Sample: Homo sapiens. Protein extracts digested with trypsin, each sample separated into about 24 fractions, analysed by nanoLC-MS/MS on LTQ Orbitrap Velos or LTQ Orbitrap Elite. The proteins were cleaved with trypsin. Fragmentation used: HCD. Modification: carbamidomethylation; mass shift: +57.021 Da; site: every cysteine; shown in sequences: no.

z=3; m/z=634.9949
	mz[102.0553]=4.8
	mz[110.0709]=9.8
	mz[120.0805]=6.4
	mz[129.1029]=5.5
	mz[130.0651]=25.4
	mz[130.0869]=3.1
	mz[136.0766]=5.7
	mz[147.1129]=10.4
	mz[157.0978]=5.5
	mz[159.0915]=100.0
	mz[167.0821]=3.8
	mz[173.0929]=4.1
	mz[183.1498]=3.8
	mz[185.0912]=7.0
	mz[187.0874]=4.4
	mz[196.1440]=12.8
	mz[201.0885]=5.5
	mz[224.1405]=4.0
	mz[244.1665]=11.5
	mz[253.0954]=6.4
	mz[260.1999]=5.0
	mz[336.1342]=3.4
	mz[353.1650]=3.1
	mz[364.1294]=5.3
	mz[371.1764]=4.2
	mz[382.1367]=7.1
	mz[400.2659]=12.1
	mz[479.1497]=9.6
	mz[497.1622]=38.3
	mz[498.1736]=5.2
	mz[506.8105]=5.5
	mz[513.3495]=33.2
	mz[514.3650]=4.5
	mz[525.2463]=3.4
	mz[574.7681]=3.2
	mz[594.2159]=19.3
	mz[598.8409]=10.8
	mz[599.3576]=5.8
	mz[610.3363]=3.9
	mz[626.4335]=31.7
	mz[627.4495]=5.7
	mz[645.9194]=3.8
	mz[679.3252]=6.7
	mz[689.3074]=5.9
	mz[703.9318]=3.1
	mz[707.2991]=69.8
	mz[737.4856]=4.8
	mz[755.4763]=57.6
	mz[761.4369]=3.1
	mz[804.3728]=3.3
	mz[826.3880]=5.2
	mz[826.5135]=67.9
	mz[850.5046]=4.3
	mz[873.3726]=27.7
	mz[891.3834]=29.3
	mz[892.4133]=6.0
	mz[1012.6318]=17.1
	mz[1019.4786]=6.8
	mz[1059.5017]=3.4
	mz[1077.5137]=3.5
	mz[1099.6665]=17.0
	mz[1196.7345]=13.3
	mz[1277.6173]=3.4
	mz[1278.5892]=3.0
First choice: [+42.0106]-DSHDPLPSWAELLRPK
Confidence: very high
Molecular formula: C86H131N23O26
Calculated monoisotopic mass: 1901.9636 Da
Precursor error: -0.4 ppm
Explained intensity: 71%
Protein's organism: Homo sapiens
Measured neutral mass: 1901.963 Da
Fragment annotation: {"immonium W": 159.0915, "b6": 707.2991, "y7": 826.5135, "y6": 755.4763, "b4": 497.1622, "y4": 513.3495, "y5": 626.4335, "b8": 891.3834, "b8-H2O": 873.3726, "b5": 594.2159, "y3": 400.2659, "y2": 244.1665, "y10++": 598.8409, "y1": 147.1129, "immonium H": 110.0709, "b4-H2O": 479.1497, "b3": 382.1367, "int PS": 185.0912, "int PS-CO": 157.0978, "y1-H2O": 129.1029, "int AE": 201.0885, "immonium E": 102.0553, "int AE-CO": 173.0929, "int PS-H2O": 167.0821, "y1-NH3": 130.0869}